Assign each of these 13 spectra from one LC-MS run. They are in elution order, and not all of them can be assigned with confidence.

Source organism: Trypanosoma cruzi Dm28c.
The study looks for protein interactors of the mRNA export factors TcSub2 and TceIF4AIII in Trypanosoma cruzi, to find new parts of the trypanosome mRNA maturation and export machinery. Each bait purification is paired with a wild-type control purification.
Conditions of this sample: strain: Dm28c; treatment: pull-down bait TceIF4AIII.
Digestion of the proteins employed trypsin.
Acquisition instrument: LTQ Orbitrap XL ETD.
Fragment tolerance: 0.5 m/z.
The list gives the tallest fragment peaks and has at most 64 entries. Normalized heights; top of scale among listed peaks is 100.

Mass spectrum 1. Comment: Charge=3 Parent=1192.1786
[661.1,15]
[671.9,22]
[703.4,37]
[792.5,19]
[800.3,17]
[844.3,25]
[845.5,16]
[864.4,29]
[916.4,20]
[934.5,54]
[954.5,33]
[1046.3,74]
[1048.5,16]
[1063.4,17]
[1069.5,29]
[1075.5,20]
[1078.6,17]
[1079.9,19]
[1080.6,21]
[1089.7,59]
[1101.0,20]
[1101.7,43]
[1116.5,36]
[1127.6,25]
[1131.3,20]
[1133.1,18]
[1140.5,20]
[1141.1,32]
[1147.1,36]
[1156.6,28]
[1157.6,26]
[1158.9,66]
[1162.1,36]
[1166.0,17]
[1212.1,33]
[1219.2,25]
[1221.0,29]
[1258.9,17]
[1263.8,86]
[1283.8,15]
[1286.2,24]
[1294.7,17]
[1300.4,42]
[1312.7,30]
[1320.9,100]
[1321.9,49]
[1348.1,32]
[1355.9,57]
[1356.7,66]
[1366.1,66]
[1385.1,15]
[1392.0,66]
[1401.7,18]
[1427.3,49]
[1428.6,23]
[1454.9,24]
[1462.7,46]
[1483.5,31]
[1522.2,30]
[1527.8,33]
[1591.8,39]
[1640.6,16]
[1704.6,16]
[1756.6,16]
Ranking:
1. TEYQQAAAANSSSSSGNTDSSQGEQQQQGDQKKQ isolated at M+1: speculative
2. TEYQQAAAANSSSSSGNTDSSQGEQQQQGDQQKQ isolated at M+1: speculative
3. TEYQQAAAANSSSSSGNTDSSQGEQQQKGDQQKQ isolated at M+1: speculative
Peak assignments (first sequence):
y6	703.4
b7	792.5
b9-H2O	916.4
b9	934.5
y19^2+	1046.3
b10	1048.5
y9-H2O	1069.5
y20-H2O^2+	1080.6
y20^2+	1089.7
y21^2+	1133.1
y24^2+	1263.8
y25^2+	1320.9
y26^2+	1355.9
y27^2+	1392.0
y12	1401.7
y28^2+	1427.3
y29^2+	1462.7
b15	1483.5
b30^2+	1522.2

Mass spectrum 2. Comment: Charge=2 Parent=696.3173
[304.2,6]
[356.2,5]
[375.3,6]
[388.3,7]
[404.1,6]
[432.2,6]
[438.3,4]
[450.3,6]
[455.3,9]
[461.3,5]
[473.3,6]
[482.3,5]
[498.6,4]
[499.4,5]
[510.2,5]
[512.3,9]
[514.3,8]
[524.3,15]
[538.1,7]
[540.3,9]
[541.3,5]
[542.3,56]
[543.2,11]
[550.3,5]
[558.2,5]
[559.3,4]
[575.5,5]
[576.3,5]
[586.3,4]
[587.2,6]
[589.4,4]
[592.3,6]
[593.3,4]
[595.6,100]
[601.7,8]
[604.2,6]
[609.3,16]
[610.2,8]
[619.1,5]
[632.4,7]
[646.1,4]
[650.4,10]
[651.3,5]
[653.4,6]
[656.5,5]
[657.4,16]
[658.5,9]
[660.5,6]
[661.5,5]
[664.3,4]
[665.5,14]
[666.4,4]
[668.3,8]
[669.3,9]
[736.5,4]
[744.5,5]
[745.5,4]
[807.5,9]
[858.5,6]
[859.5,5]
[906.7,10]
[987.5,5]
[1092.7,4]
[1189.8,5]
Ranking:
1. TSSQENSPGFVTH isolated at M+1: firm
PTMs: none | Calculated monoisotopic mass: 1389.6161 Da
Peak assignments:
y3	356.2
b4	404.1
y5-H2O	542.3
y5-H2O iso1	543.2
y11^2+	601.7
y6	657.4
y7	744.5
y8	858.5
y9	987.5

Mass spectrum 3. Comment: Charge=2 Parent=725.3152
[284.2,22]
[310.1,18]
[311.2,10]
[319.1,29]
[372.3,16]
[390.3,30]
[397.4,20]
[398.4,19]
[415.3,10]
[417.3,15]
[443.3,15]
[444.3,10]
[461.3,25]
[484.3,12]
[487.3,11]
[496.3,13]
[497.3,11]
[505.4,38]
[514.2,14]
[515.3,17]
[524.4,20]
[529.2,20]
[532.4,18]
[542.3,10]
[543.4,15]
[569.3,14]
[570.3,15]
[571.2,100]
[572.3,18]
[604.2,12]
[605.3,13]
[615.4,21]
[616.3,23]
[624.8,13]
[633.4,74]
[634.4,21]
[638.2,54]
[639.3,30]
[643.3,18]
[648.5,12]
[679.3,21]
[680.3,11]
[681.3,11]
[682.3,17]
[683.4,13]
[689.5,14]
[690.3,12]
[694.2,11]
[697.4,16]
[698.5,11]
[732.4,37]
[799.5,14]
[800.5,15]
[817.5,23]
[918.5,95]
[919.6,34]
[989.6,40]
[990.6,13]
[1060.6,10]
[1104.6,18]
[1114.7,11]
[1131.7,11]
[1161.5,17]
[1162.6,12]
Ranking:
1. SSNGDAWVQDAN[Deamidated]GK: good
PTMs: deamidation on N12 | Calculated monoisotopic mass: 1448.6168 Da | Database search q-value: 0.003
Peak assignments:
y3	319.1
y4-H2O	372.3
y4	390.3
b5-H2O	443.3
b5	461.3
y5-H2O	487.3
y5	505.4
b6-H2O	514.2
b6-NH3	515.3
b6	532.4
y6-H2O	615.4
y6-NH3	616.3
y6	633.4
y6 iso1	634.4
y12^2+	638.2
y7	732.4
b8-H2O	799.5
b8	817.5
y8	918.5
y8 iso1	919.6
y9	989.6
y9 iso1	990.6
b10	1060.6
y10	1104.6
b11	1131.7
y11	1161.5
y11 iso1	1162.6

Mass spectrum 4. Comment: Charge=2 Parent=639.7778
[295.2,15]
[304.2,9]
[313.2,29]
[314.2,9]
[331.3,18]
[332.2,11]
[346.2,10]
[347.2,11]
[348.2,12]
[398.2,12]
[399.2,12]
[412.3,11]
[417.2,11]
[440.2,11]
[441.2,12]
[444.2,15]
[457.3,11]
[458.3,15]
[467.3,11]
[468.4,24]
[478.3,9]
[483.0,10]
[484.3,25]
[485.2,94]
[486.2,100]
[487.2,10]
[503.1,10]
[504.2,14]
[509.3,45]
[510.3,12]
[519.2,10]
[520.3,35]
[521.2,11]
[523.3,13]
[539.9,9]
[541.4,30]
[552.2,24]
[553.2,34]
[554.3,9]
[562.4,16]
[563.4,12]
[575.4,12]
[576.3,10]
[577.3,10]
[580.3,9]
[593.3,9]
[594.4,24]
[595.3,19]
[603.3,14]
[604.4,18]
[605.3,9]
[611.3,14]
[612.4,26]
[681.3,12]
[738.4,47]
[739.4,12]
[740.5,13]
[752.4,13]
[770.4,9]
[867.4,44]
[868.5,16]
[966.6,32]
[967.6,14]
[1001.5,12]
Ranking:
1. [Formyl]-HFVEGGDYGNR: fair
Peak assignments:
b2-H2O	295.2
b2	313.2
y3	346.2
b3	412.3
y4	509.3
y4 iso1	510.3
b4-H2O	523.3
b4	541.4
y6	681.3
y7	738.4
y7 iso1	739.4
b7-H2O	752.4
b7	770.4
y8	867.4
y8 iso1	868.5
y9	966.6
y9 iso1	967.6

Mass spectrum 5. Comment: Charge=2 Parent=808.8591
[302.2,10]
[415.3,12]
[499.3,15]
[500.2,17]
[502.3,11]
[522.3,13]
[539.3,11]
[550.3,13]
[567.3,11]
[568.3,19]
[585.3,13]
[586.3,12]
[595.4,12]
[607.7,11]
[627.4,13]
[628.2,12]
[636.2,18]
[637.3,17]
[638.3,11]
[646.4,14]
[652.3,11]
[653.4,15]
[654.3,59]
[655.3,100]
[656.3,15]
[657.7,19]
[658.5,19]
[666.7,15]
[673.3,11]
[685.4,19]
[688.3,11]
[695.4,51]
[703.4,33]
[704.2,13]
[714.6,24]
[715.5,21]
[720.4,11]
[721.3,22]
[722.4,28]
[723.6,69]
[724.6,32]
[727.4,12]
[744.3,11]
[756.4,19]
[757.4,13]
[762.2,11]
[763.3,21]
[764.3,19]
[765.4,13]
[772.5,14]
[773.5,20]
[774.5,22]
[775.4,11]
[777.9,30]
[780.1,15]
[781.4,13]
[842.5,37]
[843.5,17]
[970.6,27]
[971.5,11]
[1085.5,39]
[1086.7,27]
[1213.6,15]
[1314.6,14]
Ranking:
1. AVMTQDGAFC[Carbamidomethyl]GTETK isolated at M+1: firm
PTMs: carbamidomethylation on C10 | Calculated monoisotopic mass: 1614.7018 Da
Peak assignments:
b3	302.2
b6	646.4
b7-H2O	685.4
y6	695.4
b7	703.4
y13^2+	723.6
b8-H2O	756.4
b8	774.5
b8 iso1	775.4
y7	842.5
y7 iso1	843.5
y9	970.6
y9 iso1	971.5
y10	1085.5
y10 iso1	1086.7
y11	1213.6
y12	1314.6

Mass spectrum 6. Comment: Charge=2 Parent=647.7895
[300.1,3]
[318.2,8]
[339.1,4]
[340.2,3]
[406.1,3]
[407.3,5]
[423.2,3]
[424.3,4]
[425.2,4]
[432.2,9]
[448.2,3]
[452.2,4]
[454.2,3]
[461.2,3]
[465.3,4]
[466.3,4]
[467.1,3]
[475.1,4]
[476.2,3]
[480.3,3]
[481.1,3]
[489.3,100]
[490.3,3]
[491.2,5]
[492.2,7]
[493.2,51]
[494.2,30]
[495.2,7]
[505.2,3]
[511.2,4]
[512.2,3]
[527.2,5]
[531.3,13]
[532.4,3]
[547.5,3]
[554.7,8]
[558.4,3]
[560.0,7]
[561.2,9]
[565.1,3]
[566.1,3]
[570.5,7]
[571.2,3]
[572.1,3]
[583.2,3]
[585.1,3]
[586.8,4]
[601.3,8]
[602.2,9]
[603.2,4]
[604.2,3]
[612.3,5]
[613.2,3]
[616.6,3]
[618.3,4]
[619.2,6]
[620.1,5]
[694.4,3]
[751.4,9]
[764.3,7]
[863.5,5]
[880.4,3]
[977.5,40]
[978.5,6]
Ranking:
1. S[Formyl]AMPEGYVQER: tentative
2. [Formyl]-SAMPEGYVQER: tentative
Peak assignments (first sequence):
b3-H2O	300.1
b3	318.2
y3	432.2
y8^2+	489.3
y4	531.3
y4 iso1	532.4
b6-H2O	583.2
b6	601.3
y5	694.4
y6	751.4
b7	764.3
y7	880.4
y8	977.5
y8 iso1	978.5

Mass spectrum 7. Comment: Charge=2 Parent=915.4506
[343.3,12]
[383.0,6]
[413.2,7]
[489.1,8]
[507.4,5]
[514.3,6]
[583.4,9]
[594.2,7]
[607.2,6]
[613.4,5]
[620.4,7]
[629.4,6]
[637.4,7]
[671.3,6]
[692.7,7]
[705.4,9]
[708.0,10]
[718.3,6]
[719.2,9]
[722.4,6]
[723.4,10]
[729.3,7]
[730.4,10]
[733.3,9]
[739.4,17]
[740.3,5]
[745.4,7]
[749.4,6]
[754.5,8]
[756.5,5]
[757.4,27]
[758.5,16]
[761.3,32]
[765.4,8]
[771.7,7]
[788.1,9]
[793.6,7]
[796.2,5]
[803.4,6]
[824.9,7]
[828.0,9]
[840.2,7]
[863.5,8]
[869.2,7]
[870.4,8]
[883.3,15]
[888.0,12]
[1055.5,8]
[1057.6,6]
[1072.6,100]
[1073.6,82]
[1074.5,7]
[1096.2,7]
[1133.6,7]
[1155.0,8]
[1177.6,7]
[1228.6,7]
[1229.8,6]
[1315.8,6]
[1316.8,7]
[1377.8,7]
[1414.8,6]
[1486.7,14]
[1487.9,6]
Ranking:
1. DIGEVSGVPSNENVDIGK isolated at M+1: good
PTMs: none | Calculated monoisotopic mass: 1827.8850 Da | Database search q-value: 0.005
Peak assignments:
b6-H2O	583.4
y14^2+	708.0
a8	729.3
b8-H2O	739.4
b8-H2O iso1	740.3
y7-H2O	756.5
b8	757.4
b8 iso1	758.5
y8-H2O	870.4
y10	1072.6
y10 iso1	1073.6
y12	1228.6
y13	1315.8
y14	1414.8

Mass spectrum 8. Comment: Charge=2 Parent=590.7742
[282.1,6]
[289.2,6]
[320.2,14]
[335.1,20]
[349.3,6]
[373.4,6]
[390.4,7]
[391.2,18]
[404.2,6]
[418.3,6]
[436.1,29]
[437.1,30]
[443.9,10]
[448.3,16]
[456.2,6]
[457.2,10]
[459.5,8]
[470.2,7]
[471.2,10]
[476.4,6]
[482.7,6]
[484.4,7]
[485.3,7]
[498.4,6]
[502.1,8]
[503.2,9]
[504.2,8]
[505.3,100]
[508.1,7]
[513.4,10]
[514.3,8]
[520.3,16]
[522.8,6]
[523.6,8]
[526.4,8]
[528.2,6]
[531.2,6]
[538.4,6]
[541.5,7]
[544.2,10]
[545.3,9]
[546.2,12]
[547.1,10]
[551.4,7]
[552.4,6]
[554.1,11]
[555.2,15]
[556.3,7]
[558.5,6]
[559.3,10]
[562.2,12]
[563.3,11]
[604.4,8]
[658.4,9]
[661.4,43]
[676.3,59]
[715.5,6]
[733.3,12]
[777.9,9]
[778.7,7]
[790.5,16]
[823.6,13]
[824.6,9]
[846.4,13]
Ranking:
1. [Formyl]-SFGAEGVGLC[Carbamidomethyl]R: fair
2. S[Formyl]FGAEGVGLC[Carbamidomethyl]R: speculative
Peak assignments (first sequence):
b3	320.2
y2	335.1
b4	391.2
y3	448.3
y4	505.3
b5	520.3
b6-H2O	559.3
y5	604.4
b7-H2O	658.4
y6	661.4
b7	676.3
b8	733.3
y7	790.5
b9	846.4

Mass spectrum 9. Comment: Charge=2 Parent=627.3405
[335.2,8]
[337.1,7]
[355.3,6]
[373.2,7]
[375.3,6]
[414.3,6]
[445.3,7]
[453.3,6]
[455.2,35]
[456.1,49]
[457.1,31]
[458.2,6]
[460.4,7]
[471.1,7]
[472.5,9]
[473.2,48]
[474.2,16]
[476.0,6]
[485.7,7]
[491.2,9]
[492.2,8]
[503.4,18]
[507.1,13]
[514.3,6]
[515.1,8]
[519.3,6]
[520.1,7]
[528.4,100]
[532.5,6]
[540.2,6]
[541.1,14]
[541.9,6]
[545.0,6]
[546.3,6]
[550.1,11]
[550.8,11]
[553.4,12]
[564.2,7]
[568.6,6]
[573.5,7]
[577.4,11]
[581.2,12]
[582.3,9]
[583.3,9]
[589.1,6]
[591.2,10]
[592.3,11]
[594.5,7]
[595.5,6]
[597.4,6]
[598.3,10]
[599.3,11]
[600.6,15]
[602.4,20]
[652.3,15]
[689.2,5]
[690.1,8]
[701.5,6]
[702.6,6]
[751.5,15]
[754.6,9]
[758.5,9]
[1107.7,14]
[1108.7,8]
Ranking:
1. [Formyl]-GLPQEVVEQVK: good
PTMs: formylation on the N-terminus | Calculated monoisotopic mass: 1252.6663 Da | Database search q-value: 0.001
Peak assignments:
y4	503.4
y9^2+	528.4
b5	553.4
y5	602.4
b6	652.3
y6	701.5
b7	751.5
b10	1107.7
b10 iso1	1108.7

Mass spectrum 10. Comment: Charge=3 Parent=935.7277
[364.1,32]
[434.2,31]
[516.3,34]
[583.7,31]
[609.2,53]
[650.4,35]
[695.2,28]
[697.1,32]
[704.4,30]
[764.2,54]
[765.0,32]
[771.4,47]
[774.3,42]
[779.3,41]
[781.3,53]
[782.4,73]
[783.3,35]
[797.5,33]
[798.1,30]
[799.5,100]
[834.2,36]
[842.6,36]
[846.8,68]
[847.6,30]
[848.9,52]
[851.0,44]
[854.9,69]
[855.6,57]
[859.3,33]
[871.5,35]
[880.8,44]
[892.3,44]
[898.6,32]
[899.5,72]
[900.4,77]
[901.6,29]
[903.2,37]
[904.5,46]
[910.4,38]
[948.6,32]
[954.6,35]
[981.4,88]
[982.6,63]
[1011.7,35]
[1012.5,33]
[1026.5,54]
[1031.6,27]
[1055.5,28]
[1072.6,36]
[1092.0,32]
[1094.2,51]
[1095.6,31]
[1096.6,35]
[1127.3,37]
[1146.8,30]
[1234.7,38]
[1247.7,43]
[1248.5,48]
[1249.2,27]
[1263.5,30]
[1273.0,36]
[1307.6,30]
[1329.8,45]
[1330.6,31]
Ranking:
1. GHDAYDDGIDGSDYDILAEDDAAVYK isolated at M+2: fair
Peak assignments:
b7	774.3
y7	781.3
b16^2+	855.6
y8	910.4
y9	981.4
y9 iso1	982.6
a10	1031.6
b21^2+	1127.3
y23^2+ or b24^2+	1247.7

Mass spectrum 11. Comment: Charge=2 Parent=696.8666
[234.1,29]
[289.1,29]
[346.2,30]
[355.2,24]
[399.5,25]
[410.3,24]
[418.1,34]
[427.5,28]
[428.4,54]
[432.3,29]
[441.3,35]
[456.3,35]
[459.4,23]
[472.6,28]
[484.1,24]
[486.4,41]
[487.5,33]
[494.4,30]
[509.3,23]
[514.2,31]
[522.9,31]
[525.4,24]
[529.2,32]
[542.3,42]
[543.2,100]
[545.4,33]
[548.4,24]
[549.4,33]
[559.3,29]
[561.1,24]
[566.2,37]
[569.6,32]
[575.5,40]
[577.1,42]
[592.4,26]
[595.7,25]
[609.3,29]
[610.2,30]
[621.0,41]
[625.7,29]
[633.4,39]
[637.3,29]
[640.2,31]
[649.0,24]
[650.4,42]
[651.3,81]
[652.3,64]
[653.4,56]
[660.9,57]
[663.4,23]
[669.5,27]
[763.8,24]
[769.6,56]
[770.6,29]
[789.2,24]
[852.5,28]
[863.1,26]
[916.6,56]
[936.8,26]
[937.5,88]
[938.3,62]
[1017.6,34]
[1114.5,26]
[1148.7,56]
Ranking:
1. IMMTFSIIPS[Formyl]PK: fair
2. IMMTFS[Formyl]IIPSPK: speculative
Peak assignments (first sequence):
y4	456.3
y9^2+	509.3
y7	769.6
y7 iso1	770.6
y8	916.6
b8	937.5
y9	1017.6
y10	1148.7

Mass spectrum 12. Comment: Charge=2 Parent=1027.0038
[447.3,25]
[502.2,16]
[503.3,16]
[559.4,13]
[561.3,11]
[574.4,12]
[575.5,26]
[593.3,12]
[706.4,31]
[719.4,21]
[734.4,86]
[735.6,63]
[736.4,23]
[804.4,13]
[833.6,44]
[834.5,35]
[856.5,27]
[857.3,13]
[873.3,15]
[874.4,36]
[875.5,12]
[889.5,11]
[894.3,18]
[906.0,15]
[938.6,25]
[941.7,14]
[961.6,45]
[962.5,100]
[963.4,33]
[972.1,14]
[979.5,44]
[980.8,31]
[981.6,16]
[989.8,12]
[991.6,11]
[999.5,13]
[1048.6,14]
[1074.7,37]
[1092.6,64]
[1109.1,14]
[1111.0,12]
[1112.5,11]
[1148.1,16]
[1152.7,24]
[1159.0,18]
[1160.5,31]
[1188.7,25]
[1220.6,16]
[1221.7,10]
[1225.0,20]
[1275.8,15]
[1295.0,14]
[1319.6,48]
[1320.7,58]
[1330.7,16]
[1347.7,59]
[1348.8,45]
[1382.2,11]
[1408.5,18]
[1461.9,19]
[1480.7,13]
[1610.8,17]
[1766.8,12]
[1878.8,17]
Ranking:
1. [Delta:H(2)C(2)]-TSAFC[Carbamidomethyl]IC[Carbamidomethyl]LLQVC[Carbamidomethyl]QSALR: good
PTMs: an acetaldehyde adduct on the N-terminus, carbamidomethylation on C5, carbamidomethylation on C7 and carbamidomethylation on C12 | Calculated monoisotopic mass: 2051.9955 Da | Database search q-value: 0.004
Peak assignments:
y5	574.4
b5	593.3
b6	706.4
y6	734.4
y7	833.6
y8	961.6
b8	979.5
y9	1074.7
b9	1092.6
b10	1220.6
b10 iso1	1221.7
b11	1319.6
y11-NH3	1330.7
y11	1347.7
y11 iso1	1348.8
b16	1878.8

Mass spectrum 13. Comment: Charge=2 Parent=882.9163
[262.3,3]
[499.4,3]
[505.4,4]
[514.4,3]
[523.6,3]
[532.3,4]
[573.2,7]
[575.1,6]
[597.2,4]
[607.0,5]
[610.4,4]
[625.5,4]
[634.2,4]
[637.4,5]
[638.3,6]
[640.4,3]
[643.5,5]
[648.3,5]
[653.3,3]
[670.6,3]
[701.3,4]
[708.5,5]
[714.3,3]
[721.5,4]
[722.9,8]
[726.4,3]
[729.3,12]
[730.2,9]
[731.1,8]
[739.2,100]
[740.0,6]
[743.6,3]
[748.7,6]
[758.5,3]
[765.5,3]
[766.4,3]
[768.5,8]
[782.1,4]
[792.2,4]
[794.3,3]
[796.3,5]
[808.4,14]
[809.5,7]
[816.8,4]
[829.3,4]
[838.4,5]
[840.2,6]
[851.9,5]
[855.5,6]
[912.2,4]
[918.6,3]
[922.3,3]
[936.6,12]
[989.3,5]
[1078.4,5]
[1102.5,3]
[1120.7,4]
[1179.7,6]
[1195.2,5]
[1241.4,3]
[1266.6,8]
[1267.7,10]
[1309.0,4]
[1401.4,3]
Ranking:
1. [Formyl]-FIPISGWQGDNM[Oxidation]IDK: good
PTMs: formylation on the N-terminus and oxidation on M12 | Calculated monoisotopic mass: 1763.8189 Da | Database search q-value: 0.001
Peak assignments:
y2	262.3
b4	499.4
y4-NH3	505.4
b6-H2O	625.5
b6	643.5
y13^2+	739.2
y7	808.4
y7 iso1	809.5
y8-H2O	918.6
y8	936.6
y10	1179.7
y11	1266.6